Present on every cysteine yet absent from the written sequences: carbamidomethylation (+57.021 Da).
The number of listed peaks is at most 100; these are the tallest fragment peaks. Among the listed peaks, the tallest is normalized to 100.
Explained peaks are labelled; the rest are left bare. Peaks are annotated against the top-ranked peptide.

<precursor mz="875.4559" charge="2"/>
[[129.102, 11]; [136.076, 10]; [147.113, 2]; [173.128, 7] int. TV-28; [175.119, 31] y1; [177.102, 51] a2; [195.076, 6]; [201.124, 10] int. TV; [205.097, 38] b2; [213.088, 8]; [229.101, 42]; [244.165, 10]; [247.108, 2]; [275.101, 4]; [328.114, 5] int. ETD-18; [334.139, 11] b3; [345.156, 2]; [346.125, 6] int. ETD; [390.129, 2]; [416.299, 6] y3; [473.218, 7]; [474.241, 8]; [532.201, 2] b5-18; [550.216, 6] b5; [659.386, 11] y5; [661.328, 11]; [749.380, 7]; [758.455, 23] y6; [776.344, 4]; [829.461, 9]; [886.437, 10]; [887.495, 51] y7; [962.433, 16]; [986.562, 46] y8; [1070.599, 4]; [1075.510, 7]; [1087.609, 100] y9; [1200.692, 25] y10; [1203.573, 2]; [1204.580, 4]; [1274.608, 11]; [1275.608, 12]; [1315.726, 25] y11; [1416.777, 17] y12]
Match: GFETDITVEVNEIKR, very strong, 99%
Modifications: none
Formula: C76H124N20O27
Explained intensity: 69%
Bonds covered: 11 of 14
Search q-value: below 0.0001
Observed mass: 1748.897 Da

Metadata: Taxonomy: Arabidopsis thaliana. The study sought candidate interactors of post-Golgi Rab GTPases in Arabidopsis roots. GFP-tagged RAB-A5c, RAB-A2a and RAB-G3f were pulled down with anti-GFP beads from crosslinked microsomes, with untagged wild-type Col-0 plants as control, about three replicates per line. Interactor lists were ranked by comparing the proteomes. Experimental condition: strain: Col-0; material: roots; treatment: naphthyl acetic acid; dose: 5 µM; time: 3 days after treatment (17 days growth); medium: 0.3x Murashige and Skoog, 1% sucrose, liquid; extract: anti-GFP co-immunoprecipitation of crosslinked microsomes. Enzyme used for proteolysis: trypsin. MS/MS acquired on Q Exactive.